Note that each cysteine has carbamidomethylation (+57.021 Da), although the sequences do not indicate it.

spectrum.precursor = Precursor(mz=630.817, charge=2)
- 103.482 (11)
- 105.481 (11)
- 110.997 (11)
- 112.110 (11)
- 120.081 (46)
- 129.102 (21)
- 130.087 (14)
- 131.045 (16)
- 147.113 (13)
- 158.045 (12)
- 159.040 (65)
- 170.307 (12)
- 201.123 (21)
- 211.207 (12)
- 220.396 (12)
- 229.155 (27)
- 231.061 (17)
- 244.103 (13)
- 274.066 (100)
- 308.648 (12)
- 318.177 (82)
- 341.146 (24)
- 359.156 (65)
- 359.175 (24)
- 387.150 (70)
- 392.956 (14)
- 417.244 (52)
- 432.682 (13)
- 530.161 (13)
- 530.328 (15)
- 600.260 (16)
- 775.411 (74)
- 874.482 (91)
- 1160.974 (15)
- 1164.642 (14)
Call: [+43.0058]-N[+0.9840]DIVNMLVGNK
Conf.: 0.99
Calculated monoisotopic mass: 1259.6180 Da
Share of listed intensity explained: 69%
Annotated peaks:
  147.11 y_1
  318.18 y_3
  417.24 y_4
  530.33 y_5
  775.41 y_7
  874.48 y_8
  159.04 b_1
  274.07 b_2
  387.15 b_3
  600.26 b_5
  129.10 y_1-H2O
  130.09 y_1-NH3
  131.05 a_1
  359.16 a_3
  359.18 internal NML

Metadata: In terms of species, the sample is from Homo sapiens. The sample: method: Q Exactive. Protease: trypsin. Fragment ions were generated by HCD.